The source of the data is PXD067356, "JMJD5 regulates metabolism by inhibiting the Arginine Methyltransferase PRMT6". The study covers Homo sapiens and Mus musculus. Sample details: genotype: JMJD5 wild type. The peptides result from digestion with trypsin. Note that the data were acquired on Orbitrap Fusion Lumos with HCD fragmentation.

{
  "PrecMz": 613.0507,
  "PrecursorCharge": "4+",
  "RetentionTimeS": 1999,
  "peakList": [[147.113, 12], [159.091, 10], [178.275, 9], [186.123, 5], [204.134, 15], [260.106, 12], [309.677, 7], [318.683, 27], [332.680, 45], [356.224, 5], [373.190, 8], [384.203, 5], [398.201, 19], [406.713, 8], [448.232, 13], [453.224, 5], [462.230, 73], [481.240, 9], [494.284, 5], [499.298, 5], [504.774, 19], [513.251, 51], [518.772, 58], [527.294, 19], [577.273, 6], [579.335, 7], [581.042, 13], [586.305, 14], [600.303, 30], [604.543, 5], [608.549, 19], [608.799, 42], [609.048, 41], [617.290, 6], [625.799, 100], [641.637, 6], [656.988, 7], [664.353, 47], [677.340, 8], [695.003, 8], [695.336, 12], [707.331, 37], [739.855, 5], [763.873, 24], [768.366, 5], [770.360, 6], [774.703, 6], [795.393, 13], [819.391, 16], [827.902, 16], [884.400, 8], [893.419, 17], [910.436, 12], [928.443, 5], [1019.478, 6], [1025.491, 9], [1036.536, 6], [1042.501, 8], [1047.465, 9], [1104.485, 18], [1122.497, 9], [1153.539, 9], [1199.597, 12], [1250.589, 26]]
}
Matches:
* ERQLHMQLYPGWSARDNYGK 99%
Monoisotopic mass: 2448.1757 Da; Precursor neutral mass: 2448.174 Da
Fragment matches: y1 (147.113); imm. W (159.091); y2-H2O (186.123); y2 (204.134); int. MQ (260.106); b5++ (332.680); int. MQL (373.190); b6++ (398.201); b7-H2O++ (453.224); b7++ (462.230); y4 (481.240); a4 (499.298); b8++ (518.772); b4 (527.294); y10++ (577.273); b9++ (600.303); parent-H2O++++ (608.549); parent-NH3++++ (608.799); parent-NH3++++ isotope (609.048); y11-NH3++ (617.290); y11++ (625.799); y16+++ (641.637); b16+++ (656.988); b5 (664.353); b11++ (677.340); b17+++ (695.003); b17+++ isotope (695.336); y12++ (707.331); y13++ (763.873); b19+++ (768.366); b6 (795.393); y14-NH3++ (819.391); y14++ (827.902); y15++ (893.419); y8 (910.436); b8 (1036.536); y10 (1153.539); b9 (1199.597); y11 (1250.589)